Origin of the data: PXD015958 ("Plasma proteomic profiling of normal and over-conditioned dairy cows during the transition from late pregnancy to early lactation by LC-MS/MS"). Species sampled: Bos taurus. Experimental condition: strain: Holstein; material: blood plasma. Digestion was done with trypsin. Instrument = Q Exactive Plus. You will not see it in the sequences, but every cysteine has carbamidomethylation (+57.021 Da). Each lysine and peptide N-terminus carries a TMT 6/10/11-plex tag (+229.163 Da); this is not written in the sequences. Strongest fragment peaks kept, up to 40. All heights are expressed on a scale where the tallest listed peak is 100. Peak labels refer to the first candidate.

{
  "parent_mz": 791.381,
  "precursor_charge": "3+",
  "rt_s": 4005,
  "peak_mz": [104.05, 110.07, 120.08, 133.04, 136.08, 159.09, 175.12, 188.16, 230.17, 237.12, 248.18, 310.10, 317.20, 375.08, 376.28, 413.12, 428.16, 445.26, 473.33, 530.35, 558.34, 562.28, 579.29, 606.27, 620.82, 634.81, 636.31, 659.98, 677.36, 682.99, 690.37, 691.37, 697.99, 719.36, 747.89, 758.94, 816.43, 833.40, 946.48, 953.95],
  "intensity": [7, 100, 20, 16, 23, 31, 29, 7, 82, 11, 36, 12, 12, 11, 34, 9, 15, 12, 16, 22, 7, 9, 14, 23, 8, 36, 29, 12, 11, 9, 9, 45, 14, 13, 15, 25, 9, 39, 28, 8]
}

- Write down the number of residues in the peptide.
  Number of residues: 18.

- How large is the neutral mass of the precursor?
  2371.121 Da, calculated as (m/z − 1.00728) × 3.

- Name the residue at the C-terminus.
  That is tyrosine (Y).

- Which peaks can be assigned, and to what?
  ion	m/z
b1	317.20
b3	606.27
b4	719.36
b5	833.40
b6	946.48
b9^2	634.81
b11^2	747.89
b12^2	816.43
b14^2	953.95
b8-17^2	562.28
a4	691.37
internal HCD	413.12
imm(H)	110.07
imm(C(cam))	133.04
imm(Y)	136.08
whole tag	230.17

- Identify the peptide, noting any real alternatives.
    SCEINIHGQILHCDANVY, probability 99%

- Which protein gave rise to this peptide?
  Kininogen-2 (KNG2, P01045), residues 336 to 353; number of other genes with the same peptide: 1.